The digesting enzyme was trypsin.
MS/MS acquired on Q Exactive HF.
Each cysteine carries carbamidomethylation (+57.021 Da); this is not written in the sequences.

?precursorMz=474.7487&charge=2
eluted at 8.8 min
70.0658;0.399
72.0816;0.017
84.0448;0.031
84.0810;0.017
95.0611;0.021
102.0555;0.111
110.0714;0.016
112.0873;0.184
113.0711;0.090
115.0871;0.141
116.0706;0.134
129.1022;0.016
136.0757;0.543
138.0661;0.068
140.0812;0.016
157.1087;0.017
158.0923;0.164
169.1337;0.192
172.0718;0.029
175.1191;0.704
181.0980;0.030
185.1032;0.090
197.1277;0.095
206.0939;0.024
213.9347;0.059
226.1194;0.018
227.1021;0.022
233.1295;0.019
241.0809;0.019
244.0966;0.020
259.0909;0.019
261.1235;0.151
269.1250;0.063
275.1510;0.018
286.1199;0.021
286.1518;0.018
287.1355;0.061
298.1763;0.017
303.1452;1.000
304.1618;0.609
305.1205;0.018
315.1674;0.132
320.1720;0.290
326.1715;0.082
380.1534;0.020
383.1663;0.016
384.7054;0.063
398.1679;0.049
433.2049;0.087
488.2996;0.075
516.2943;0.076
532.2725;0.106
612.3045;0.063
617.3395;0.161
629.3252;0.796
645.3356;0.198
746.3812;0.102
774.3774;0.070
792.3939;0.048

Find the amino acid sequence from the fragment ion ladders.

Charge 2+ and m/z 474.7487 put the neutral mass of the precursor at 947.483 Da.

The y ladder begins at 19.018 (water plus a proton) and is read from the C-terminus:
y1 175.1191: +156.1013 = R
y2 304.1618: +129.0427 = E
y3 433.2049: +129.0431 = E
y4 532.2725: +99.0676 = V
y5 629.3252: +97.0527 = P
MH+ minus the last y ion: 319.16 = possibly R + Y (order not shown)

b series, N-terminal end first, starting from the mass of a proton (1.007):
b2 320.1720: +319.1647 = possibly R + Y (order not shown)
b4 516.2943: +196.1223 = possibly P + V (order not shown)
b5 645.3356: +129.0413 = E
b6 774.3774: +129.0418 = E
Gap from the last b ion to MH+ - H2O: 156.10 = R

So far the sequence reads [gap 319.1647]PVEER, with masses in place of the unread parts.

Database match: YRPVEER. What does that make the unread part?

YR accounts for the 319.1647 gap (calc. 319.164).
The whole peptide comes to 947.482 Da, against 947.483 measured.

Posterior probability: 0.98
Labelled peaks: 175.1191 (y1) | 304.1618 (y2) | 433.2049 (y3) | 532.2725 (y4) | 629.3252 (y5) | 315.1674 (y5^2+) | 320.1720 (b2) | 516.2943 (b4) | 645.3356 (b5) | 774.3774 (b6) | 157.1087 (y1-H2O) | 158.0923 (y1-NH3) | 286.1518 (y2-H2O) | 287.1355 (y2-NH3) | 612.3045 (y5-NH3) | 384.7054 (y6-NH3^2+) | 303.1452 (b2-NH3) | 488.2996 (a4) | 617.3395 (a5) | 746.3812 (a6) | 169.1337 (int(PV-CO)) | 197.1277 (int(PV)) | 241.0809 (int(EE-H2O)) | 259.0909 (int(EE)) | 326.1715 (int(PVE)) | 70.0658 (imm P) | 72.0816 (imm V) | 84.0448 (imm E-H2O) | 102.0555 (imm E) | 112.0873 (imm R-NH3) | 136.0757 (imm Y)